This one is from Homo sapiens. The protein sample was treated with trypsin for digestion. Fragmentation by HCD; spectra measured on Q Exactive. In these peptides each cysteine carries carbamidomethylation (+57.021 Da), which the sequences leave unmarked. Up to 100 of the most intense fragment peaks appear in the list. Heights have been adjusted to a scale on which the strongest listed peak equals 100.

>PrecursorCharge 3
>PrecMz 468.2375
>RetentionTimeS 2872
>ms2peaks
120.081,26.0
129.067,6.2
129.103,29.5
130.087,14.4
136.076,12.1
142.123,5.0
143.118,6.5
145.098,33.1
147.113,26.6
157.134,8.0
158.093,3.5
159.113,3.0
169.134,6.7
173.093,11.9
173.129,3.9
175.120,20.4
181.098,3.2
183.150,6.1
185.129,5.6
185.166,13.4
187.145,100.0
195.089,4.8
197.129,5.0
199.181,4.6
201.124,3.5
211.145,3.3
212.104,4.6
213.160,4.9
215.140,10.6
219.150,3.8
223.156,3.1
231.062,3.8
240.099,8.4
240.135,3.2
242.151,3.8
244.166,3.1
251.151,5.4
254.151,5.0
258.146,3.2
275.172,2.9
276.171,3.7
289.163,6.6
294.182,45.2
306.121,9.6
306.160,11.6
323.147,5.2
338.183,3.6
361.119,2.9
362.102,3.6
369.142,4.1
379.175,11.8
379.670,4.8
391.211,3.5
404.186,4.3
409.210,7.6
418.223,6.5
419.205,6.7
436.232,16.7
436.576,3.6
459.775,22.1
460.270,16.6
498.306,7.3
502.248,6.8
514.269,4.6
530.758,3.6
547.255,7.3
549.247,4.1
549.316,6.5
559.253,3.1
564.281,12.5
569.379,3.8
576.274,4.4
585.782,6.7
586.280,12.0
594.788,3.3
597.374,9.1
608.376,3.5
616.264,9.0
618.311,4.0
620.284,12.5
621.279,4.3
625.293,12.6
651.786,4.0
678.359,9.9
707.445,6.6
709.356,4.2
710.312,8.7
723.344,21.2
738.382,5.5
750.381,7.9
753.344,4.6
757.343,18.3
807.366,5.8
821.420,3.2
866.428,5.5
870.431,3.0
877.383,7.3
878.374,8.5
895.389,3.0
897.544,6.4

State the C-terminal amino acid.
That is lysine (K).

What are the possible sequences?
TIQGHLQSEN[+0.9840]FK
Conf.: 0.99
Next best: none

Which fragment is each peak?
147.113: y1, 294.182: y2, 409.210: y3, 753.344: y6, 866.428: y7, 502.248: y8(2+), 530.758: y9(2+), 594.788: y10(2+), 215.140: b2, 129.103: y1-18, 130.087: y1-17, 276.171: y2-18, 585.782: y10-18(2+), 586.280: y10-17(2+), 197.129: b2-18, 620.284: b11-17(2+), 187.145: a2, 323.147: internal QGH, 436.232: internal IQGH, 120.081: immonium F

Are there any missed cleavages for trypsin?
It has none.